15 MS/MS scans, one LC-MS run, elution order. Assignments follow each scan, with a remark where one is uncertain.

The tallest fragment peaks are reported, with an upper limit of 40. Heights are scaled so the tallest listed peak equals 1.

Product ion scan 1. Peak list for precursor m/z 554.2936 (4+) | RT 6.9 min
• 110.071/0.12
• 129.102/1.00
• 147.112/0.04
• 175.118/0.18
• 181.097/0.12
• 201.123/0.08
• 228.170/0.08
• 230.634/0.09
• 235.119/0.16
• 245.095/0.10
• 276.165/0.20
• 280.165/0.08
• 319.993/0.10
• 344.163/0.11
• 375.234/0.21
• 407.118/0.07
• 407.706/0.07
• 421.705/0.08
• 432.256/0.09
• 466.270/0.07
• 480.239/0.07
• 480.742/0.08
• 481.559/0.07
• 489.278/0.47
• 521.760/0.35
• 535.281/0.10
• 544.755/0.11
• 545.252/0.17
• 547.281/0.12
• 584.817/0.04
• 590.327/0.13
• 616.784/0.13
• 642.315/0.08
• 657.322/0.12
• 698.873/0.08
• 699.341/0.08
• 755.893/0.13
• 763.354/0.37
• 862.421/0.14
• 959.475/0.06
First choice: VKPHHYIH[Carbamidomethyl]VLDNNTNVTR
Confidence: 0.20
Close rivals: VKPH[Carbamidomethyl]HYIHVLDNNTNVTR, 0.20; VKPHH[Carbamidomethyl]YIHVLDNNTNVTR, 0.20; [Carbamidomethyl]-VKPHHYIHVLDNNTNVTR, 0.05
The site of the modification is ambiguous.
Peak assignments for the first candidate: 110.071 (immonium H), 175.118 (y(1)), 228.170 (b(2)), 276.165 (y(2)), 375.234 (y(3)), 489.278 (y(4)), 535.281 (b(8)++), 584.817 (b(9)++), 590.327 (y(5)), 698.873 (b(11)++), 755.893 (b(12)++)

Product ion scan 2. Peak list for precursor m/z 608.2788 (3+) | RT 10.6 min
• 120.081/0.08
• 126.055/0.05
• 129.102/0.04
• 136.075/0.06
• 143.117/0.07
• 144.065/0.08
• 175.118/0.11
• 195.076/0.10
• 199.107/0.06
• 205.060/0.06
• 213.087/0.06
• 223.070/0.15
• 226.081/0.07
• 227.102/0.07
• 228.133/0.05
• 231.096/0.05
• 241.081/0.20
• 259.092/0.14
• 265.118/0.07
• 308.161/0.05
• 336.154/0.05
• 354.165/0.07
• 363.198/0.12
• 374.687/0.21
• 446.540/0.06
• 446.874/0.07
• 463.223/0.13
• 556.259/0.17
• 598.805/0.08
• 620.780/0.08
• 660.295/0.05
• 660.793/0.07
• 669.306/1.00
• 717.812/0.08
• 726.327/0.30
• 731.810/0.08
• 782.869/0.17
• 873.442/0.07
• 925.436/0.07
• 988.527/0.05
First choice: [Acetyl]-ESLNPEFTDNRDSTR
Confidence: 0.85
Bonds covered: 8 of 14 | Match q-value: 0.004 | Protein: Major vault protein alpha (mvpA, P34118) | Protein's organism: Dictyostelium discoideum
Peak assignments: 120.081 (immonium F), 144.065 (a(1)), 175.118 (y(1)), 199.107 (int PE-CO), 227.102 (int PE), 228.133 (int LN), 231.096 (a(2)), 241.081 (b(2)-H2O), 259.092 (b(2)), 354.165 (b(3)-H2O), 363.198 (y(3)), 374.687 (y(6)++), 556.259 (y(9)++), 620.780 (y(10)++), 660.295 (y(11)-H2O++), 660.793 (y(11)-NH3++), 669.306 (y(11)++), 717.812 (y(12)-NH3++), 726.327 (y(12)++), 782.869 (y(13)++)

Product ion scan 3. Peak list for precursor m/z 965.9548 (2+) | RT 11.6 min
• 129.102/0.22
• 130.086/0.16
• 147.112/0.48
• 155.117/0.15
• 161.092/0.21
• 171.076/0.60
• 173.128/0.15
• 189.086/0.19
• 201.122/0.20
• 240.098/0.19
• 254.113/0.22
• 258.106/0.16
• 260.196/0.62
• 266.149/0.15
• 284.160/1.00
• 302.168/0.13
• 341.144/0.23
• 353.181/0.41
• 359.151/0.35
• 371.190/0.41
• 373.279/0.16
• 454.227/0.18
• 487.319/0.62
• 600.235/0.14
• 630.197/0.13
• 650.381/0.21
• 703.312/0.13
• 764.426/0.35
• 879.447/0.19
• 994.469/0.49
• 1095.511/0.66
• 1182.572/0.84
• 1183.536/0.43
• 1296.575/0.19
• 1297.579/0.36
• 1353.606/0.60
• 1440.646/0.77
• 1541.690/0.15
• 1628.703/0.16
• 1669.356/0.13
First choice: LSTSTSGNSTDDNYNLLK isolated at M+1
Confidence: 0.99
Bonds covered: 16 of 17 | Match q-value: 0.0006
Peak assignments: 129.102 (y(1)-H2O), 130.086 (y(1)-NH3), 147.112 (y(1)), 161.092 (int ST-CO), 171.076 (int ST-H2O), 173.128 (a(2)), 189.086 (int ST), 201.122 (b(2)), 260.196 (y(2)), 284.160 (b(3)-H2O), 302.168 (b(3)), 371.190 (b(4)-H2O), 373.279 (y(3)), 487.319 (y(4)), 650.381 (y(5)), 764.426 (y(6)), 879.447 (y(7)), 994.469 (y(8)), 1095.511 (y(9)), 1182.572 (y(10)), 1296.575 (y(11)), 1297.579 (y(11) M+1), 1353.606 (y(12)), 1440.646 (y(13)), 1541.690 (y(14)), 1628.703 (y(15))

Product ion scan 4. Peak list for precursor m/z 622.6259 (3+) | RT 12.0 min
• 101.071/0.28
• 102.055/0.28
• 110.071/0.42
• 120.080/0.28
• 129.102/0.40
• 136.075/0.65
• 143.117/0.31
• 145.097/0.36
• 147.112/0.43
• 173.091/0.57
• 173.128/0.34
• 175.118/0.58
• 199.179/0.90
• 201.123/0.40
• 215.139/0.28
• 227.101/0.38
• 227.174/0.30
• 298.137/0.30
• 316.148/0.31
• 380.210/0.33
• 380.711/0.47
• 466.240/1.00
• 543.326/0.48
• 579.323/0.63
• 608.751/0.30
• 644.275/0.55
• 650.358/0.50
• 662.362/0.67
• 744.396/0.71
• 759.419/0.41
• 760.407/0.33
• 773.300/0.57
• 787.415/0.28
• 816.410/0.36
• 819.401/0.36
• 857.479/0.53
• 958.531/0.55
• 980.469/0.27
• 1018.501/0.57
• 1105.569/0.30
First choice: RDENEELSN[Deamidated]QALGFSR
Confidence: 0.75
Close rivals: RDENEELSNQ[Deamidated]ALGFSR, 0.10
The site of the modification is ambiguous.
Protein: RING finger protein 17 (snd1, Q54WH0) | Protein's organism: Dictyostelium discoideum
Peak assignments for the first candidate: 101.071 (immonium Q), 102.055 (immonium E), 120.080 (immonium F), 175.118 (y(1)), 298.137 (int LSN[Deamidated]-H2O), 316.148 (int LSN[Deamidated]), 380.711 (y(7)-H2O++), 466.240 (y(4)), 579.323 (y(5)), 608.751 (b(10)++), 650.358 (y(6)), 760.407 (y(7)-H2O), 773.300 (b(6)), 980.469 (y(9))

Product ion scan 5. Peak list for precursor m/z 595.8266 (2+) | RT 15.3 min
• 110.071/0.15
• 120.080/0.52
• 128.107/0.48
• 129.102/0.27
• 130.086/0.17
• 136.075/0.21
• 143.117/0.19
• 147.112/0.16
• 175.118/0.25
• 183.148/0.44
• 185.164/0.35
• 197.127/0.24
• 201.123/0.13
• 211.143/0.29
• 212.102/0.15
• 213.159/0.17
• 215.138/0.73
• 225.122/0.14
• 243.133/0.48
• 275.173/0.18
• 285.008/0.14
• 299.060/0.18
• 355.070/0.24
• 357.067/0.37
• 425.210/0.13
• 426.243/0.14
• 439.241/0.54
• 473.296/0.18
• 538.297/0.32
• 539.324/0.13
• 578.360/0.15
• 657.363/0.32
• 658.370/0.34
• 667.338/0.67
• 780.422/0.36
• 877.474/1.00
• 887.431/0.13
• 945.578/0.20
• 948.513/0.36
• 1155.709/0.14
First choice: ELAPLQ[Deamidated]LYSR
Confidence: 0.99
Bonds covered: 7 of 9 | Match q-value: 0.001 | Protein: Tetratricopeptide-like helical domain-containing protein (DDB_G0275075, Q869X1) | Protein's organism: Dictyostelium discoideum
Peak assignments: 136.075 (immonium Y), 175.118 (y(1)), 183.148 (int PL-CO), 211.143 (int PL), 215.138 (a(2)), 225.122 (b(2)-H2O), 243.133 (b(2)), 425.210 (y(3)), 439.241 (y(7)++), 538.297 (y(4)), 667.338 (y(5)), 780.422 (y(6)), 877.474 (y(7)), 948.513 (y(8))

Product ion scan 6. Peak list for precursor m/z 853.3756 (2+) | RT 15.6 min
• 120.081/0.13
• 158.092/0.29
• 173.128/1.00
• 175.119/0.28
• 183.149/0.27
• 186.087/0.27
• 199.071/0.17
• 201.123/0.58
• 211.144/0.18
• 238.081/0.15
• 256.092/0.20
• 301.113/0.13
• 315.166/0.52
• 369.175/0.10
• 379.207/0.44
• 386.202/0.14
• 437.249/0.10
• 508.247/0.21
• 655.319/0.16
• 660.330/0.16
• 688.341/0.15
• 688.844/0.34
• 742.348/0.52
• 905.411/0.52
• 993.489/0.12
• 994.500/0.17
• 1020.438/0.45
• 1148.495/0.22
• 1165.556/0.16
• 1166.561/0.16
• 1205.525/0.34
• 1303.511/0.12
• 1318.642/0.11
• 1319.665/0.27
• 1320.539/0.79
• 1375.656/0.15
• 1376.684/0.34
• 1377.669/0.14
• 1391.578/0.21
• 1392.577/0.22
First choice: SLNAN[Deamidated]GQDYSFEGFR
Confidence: 0.90
Bonds covered: 12 of 14 | Protein: Nck-associated protein 1 homolog (napA, Q869Q3) | Protein's organism: Dictyostelium discoideum
Peak assignments: 120.081 (immonium F), 158.092 (y(1)-NH3), 173.128 (a(2)), 175.119 (y(1)), 186.087 (int NA), 201.123 (b(2)), 301.113 (int NAN[Deamidated]), 315.166 (b(3)), 369.175 (b(4)-NH3), 379.207 (y(3)), 386.202 (b(4)), 508.247 (y(4)), 655.319 (y(5)), 742.348 (y(6)), 905.411 (y(7)), 1020.438 (y(8)), 1148.495 (y(9)), 1205.525 (y(10)), 1303.511 (y(11)-NH3), 1320.539 (y(11)), 1391.578 (y(12)), 1392.577 (y(12) M+1)

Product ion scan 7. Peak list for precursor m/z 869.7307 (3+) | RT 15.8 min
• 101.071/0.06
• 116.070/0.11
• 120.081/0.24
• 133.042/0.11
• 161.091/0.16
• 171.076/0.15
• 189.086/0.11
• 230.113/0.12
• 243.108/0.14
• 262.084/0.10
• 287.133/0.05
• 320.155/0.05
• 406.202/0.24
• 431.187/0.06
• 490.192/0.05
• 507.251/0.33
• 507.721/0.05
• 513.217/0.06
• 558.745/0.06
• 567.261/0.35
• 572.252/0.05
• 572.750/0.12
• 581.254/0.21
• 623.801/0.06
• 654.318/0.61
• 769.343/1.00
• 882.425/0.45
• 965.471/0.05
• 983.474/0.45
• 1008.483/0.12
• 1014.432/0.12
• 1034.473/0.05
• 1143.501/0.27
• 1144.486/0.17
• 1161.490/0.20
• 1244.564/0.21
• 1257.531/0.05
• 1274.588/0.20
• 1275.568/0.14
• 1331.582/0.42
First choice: TSNQAFNHNFISTC[Carbamidomethyl]TIDFTSSGR isolated at M+2
Confidence: 0.99
Bonds covered: 12 of 22 | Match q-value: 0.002 | Protein: Uncharacterized protein (DDB_G0283127, Q54RI2) | Protein's organism: Dictyostelium discoideum
Peak assignments: 101.071 (immonium Q), 120.081 (immonium F), 133.042 (immonium C(cam)), 161.091 (a(2)), 171.076 (b(2)-H2O), 189.086 (b(2)), 243.108 (int NQ), 262.084 (int TC[Carbamidomethyl]), 406.202 (y(4)), 431.187 (b(4)), 490.192 (int C[Carbamidomethyl]TID), 507.251 (y(5)), 507.721 (b(9)++), 513.217 (int FNHN), 572.252 (y(10)++), 572.750 (y(10)++ M+1), 581.254 (b(10)++), 654.318 (y(6)), 769.343 (y(7)), 882.425 (y(8)), 965.471 (y(9)-H2O), 983.474 (y(9)), 1014.432 (b(9)), 1143.501 (y(10)), 1144.486 (b(10)-NH3), 1161.490 (b(10)), 1274.588 (b(11)), 1331.582 (y(12))

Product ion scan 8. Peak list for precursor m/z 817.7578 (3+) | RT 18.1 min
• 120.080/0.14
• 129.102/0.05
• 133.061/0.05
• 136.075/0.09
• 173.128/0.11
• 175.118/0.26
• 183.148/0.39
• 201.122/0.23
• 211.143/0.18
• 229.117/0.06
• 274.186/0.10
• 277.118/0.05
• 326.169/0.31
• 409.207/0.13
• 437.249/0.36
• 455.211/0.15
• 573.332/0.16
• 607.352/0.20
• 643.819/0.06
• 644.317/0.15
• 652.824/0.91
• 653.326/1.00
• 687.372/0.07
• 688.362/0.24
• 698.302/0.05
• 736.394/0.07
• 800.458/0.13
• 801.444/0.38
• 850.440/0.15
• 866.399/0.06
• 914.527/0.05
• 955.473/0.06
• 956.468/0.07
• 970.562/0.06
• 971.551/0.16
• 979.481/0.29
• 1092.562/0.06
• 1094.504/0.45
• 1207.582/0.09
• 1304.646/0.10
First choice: DIDGTQHVLLSDNAGIIN[Deamidated]GELVR isolated at M+1
Confidence: 0.90
Bonds covered: 11 of 22 | Protein: RING finger protein 17 (snd1, Q54WH0) | Protein's organism: Dictyostelium discoideum
Peak assignments: 175.118 (y(1)), 201.122 (a(2)), 229.117 (b(2)), 274.186 (y(2)), 573.332 (y(5)), 688.362 (y(6)), 736.394 (y(14)++), 801.444 (y(7)), 866.399 (b(8)), 914.527 (y(8)), 971.551 (y(9)), 979.481 (b(9)), 1092.562 (b(10))

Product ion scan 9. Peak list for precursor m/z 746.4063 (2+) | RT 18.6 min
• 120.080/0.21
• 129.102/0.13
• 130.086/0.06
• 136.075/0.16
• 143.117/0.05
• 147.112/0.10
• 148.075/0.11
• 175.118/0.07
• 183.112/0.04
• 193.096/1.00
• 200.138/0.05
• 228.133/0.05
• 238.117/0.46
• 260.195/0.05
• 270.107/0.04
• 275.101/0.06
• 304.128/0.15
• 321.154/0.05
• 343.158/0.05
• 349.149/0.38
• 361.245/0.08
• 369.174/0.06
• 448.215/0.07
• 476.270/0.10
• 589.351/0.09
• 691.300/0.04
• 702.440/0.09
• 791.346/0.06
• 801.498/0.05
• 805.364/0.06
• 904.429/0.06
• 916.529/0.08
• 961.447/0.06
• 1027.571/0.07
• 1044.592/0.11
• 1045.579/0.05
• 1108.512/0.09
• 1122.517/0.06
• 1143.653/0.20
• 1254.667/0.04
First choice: [Carbamidomethyl]-YQVQDVLLDTIK
Confidence: 0.70
Peak assignments: 129.102 (y(1)-H2O), 130.086 (y(1)-NH3), 136.075 (immonium Y), 147.112 (y(1)), 193.096 (a(1)), 200.138 (int QV-CO), 228.133 (int QV), 260.195 (y(2)), 321.154 (a(2)), 343.158 (int VQD), 349.149 (b(2)), 361.245 (y(3)), 448.215 (b(3)), 476.270 (y(4)), 589.351 (y(5)), 691.300 (b(5)), 702.440 (y(6)), 801.498 (y(7)), 916.529 (y(8)), 1027.571 (y(9)-NH3), 1044.592 (y(9)), 1143.653 (y(10))

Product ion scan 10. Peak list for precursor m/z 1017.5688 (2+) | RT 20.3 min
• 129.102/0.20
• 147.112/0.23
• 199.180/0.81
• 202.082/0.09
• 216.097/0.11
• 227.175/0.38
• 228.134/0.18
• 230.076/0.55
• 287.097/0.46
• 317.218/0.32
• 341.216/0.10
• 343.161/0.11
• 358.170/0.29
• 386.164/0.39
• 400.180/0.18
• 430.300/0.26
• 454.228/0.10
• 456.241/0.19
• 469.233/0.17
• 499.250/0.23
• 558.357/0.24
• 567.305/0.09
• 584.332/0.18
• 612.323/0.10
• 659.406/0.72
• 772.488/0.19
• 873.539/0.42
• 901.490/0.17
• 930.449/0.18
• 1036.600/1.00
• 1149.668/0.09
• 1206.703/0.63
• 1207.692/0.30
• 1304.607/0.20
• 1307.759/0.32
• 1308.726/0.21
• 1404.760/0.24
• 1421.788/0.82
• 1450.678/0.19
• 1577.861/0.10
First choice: LINDGVNTGIYTITQLGLK isolated at M+1
Confidence: 0.99
Bonds covered: 15 of 18 | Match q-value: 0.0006 | Protein: Glycoprotein 130 (gp130, Q95US4) | Protein's organism: Dictyostelium discoideum
Peak assignments: 129.102 (y(1)-H2O), 147.112 (y(1)), 199.180 (a(2)), 202.082 (int ND-CO), 216.097 (int NT), 227.175 (b(2)), 228.134 (int IN), 230.076 (int ND), 287.097 (int NDG), 317.218 (y(3)), 341.216 (b(3)), 343.161 (int IND), 386.164 (int NDGV), 400.180 (int INDG), 430.300 (y(4)), 456.241 (b(4)), 558.357 (y(5)), 584.332 (a(6)), 612.323 (b(6)), 659.406 (y(6)), 772.488 (y(7)), 873.539 (y(8)), 1036.600 (y(9)), 1149.668 (y(10)), 1206.703 (y(11)), 1307.759 (y(12)), 1404.760 (y(13)-NH3), 1421.788 (y(13)), 1577.861 (y(15))

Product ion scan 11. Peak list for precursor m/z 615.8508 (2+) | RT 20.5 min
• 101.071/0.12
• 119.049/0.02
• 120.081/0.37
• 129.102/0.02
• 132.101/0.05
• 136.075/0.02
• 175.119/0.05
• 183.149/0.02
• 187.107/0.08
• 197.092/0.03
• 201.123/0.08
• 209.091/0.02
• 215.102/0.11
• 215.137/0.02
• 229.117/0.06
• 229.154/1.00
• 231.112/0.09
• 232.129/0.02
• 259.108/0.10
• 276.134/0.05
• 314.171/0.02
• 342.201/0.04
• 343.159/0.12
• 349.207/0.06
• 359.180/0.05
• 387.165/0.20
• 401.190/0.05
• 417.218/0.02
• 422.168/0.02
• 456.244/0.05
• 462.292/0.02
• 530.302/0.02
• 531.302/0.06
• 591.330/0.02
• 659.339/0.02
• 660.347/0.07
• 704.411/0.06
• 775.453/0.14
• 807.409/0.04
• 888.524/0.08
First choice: [Formyl]-SVQLAIEITTK
Confidence: 0.80
Close rivals: S[Formyl]VQLAIEITTK, 0.05
The site of the modification is ambiguous.
Peak assignments for the first candidate: 101.071 (immonium Q), 129.102 (y(1)-H2O), 187.107 (a(2)), 197.092 (b(2)-H2O), 215.102 (b(2)), 314.171 (int AIE), 343.159 (b(3)), 349.207 (y(3)), 456.244 (b(4)), 462.292 (y(4)), 591.330 (y(5)), 704.411 (y(6)), 775.453 (y(7)), 888.524 (y(8))

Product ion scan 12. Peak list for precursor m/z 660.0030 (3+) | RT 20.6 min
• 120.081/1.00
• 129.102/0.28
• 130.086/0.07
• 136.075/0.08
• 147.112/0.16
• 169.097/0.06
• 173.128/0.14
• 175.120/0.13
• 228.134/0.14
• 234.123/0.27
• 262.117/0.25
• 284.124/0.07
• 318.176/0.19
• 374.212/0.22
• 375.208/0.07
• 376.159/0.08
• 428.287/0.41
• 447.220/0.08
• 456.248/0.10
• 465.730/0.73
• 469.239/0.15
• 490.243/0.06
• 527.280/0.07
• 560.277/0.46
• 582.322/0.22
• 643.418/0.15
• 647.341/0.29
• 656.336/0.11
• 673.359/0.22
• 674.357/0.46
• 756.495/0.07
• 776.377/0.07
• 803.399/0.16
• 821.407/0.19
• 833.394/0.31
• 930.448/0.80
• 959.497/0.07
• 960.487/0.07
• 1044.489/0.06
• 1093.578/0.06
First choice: [Formyl]-KGELAFFLNPGESLEGNK
Confidence: 0.75
Peak assignments: 120.081 (immonium F), 129.102 (a(1)), 130.086 (y(1)-NH3), 147.112 (y(1)), 228.134 (int LN), 284.124 (int PGE), 318.176 (y(3)), 447.220 (y(4)), 456.248 (b(4)), 465.730 (y(9)++), 527.280 (b(5)), 647.341 (y(6)), 656.336 (b(6)-H2O), 674.357 (b(6)), 776.377 (y(7)), 803.399 (b(7)-H2O), 821.407 (b(7)), 833.394 (y(8)), 930.448 (y(9)), 1044.489 (y(10))

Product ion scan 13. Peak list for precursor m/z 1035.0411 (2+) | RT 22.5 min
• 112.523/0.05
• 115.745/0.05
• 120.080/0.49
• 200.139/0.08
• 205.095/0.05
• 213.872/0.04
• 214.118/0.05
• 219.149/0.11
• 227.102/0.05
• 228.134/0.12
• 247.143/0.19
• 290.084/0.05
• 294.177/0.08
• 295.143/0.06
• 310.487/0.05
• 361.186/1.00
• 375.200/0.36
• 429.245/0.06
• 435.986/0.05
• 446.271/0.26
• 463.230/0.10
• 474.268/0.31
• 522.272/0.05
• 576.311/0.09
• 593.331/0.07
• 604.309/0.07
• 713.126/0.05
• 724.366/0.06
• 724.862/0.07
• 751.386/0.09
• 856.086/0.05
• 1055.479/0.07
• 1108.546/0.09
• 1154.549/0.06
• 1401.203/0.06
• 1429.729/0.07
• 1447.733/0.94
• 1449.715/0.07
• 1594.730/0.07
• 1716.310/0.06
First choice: FVNLFPELTQQTQEVFK isolated at M+1
Confidence: 0.90
Bonds covered: 7 of 16 | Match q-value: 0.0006 | Protein: AP-2 complex subunit alpha-2 (ap2a1-1, Q86KI1) | Protein's organism: Dictyostelium discoideum
Peak assignments: 120.080 (immonium F), 200.139 (int NL-CO), 214.118 (int VN), 219.149 (a(2)), 227.102 (int PE), 228.134 (int NL), 247.143 (b(2)), 294.177 (y(2)), 361.186 (b(3)), 375.200 (int NLF), 446.271 (a(4)), 474.268 (b(4)), 604.309 (b(5)-NH3), 724.366 (y(12)++), 724.862 (y(12)++ M+1), 751.386 (y(6)), 1108.546 (y(9)), 1429.729 (y(12)-H2O), 1447.733 (y(12))

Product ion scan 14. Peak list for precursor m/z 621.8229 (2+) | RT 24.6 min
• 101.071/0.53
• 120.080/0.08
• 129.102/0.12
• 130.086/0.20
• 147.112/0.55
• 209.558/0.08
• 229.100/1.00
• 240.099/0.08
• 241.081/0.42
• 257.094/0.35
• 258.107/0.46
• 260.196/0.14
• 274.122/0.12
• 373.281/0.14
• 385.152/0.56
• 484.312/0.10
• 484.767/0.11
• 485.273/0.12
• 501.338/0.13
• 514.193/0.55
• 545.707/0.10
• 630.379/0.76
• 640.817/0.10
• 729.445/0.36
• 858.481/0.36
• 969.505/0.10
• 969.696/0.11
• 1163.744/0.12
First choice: C[Pyro-carbamidomethyl]LQEVEQLIK
Confidence: 0.75
Peak assignments: 101.071 (immonium Q), 129.102 (y(1)-H2O), 130.086 (y(1)-NH3), 147.112 (y(1)), 229.100 (a(2)), 240.099 (int QE-H2O), 257.094 (b(2)), 258.107 (int QE), 260.196 (y(2)), 373.281 (y(3)), 385.152 (b(3)), 484.312 (y(4)-NH3), 484.767 (y(8)-H2O++), 485.273 (y(8)-H2O++ M+1), 501.338 (y(4)), 514.193 (b(4)), 630.379 (y(5)), 729.445 (y(6)), 858.481 (y(7))

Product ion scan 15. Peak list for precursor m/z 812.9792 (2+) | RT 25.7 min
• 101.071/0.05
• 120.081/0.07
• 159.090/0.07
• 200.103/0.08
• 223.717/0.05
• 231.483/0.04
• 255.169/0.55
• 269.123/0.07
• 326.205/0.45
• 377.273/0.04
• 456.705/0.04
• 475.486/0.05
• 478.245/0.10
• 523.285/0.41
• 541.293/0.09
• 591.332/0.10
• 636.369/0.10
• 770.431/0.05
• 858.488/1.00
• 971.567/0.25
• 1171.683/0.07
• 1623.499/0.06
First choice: [Formyl]-IIAQSLIPGILTTEK
Confidence: 0.90
Bonds covered: 8 of 14 | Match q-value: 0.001 | Protein: Clustered mitochondria protein homolog (clua, O15818) | Protein's organism: Dictyostelium discoideum
Peak assignments: 101.071 (immonium Q), 200.103 (int AQ), 255.169 (b(2)), 326.205 (b(3)), 478.245 (y(4)), 523.285 (b(5)-H2O), 541.293 (b(5)), 591.332 (y(5)), 636.369 (b(6)-H2O), 858.488 (y(8)), 971.567 (y(9)), 1171.683 (y(11))

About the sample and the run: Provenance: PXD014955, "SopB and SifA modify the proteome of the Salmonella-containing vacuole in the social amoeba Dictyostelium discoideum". Species listed for the study: Dictyostelium discoideum and Salmonella enterica subsp. enterica serovar Typhimurium str. 14028S. Conditions of this sample: fraction: gel slice 3. Protein cleavage by trypsin. Fragmentation by HCD; spectra measured on Q Exactive.